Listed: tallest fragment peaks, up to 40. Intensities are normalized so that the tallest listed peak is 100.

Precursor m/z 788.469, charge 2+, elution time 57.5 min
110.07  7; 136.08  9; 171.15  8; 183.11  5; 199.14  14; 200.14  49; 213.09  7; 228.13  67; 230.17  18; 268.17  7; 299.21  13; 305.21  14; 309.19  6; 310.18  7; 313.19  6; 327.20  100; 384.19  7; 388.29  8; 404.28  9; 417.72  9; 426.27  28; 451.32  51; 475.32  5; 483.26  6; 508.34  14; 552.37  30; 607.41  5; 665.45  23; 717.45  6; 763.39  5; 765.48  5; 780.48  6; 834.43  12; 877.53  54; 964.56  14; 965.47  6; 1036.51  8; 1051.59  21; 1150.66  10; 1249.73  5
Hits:
  NLVVVSSPDLTK(tmtpro) (confidence 0.99)
Mods: a TMTpro tag on K12 | Calculated monoisotopic mass: 1574.9204 Da | Matched intensity: 77% | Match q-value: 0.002 | Stretches of unproven order: N1-L2
Marked peaks:
451.32,y1
552.37,y2
665.45,y3
780.48,y4
877.53,y5
964.56,y6
1051.59,y7
1150.66,y8
1249.73,y9
228.13,b2
327.20,b3
426.27,b4
309.19,b3-H2O
310.18,b3-NH3
200.14,a2
299.21,a3
171.15,int. VV-CO
199.14,int. VV
213.09,int. PD
305.21,tag ion

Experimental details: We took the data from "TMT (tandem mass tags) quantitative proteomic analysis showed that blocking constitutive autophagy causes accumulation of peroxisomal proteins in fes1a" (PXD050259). In terms of species, the sample is from Arabidopsis thaliana. Recorded for this sample: material: seedlings; medium: MS solid medium. The proteins underwent trypsin digestion. Run on Q Exactive HF, fragmented with HCD.